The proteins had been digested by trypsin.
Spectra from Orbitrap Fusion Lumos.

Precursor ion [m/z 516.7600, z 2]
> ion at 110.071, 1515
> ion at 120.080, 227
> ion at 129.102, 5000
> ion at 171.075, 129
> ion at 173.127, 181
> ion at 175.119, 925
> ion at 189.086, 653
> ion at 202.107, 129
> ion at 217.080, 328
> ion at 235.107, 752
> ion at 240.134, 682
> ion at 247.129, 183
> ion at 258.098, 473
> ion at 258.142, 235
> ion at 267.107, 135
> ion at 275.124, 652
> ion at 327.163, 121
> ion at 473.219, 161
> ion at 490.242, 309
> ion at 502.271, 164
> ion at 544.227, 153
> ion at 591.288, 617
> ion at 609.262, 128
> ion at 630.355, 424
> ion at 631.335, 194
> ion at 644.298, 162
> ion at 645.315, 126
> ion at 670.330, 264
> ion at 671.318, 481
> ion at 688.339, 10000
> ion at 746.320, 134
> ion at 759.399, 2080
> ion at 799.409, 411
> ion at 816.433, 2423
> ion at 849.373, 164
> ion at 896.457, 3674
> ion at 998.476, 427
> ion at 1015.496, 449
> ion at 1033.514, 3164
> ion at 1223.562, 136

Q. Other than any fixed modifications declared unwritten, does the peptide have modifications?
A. No, there is none to report.

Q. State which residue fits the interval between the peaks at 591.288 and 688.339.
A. Peak-to-peak difference 97.051; matches proline (P), residue mass 97.053.

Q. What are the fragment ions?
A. 175.119 y1 | 490.242 y3 | 591.288 y4 | 688.339 y5 | 816.433 y6 | 217.080 b2 | 473.219 y3-NH3 | 670.330 y5-H2O | 671.318 y5-NH3 | 799.409 y6-NH3 | 327.163 b3-H2O | 189.086 a2 | 240.134 EK-H2O internal | 258.142 EK internal

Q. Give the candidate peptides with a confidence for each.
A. SEKPTWER, secure, 99%

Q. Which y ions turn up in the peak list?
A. y1, y3, y4, y5 and y6.

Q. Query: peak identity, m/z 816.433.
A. The signal at m/z 816.433 corresponds to y6, namely the last 6 residues (KPTWER), charge 1+.

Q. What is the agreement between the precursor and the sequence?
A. Theoretical m/z 516.7591; mass error +1.8 ppm.

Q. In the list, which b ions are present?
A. b2.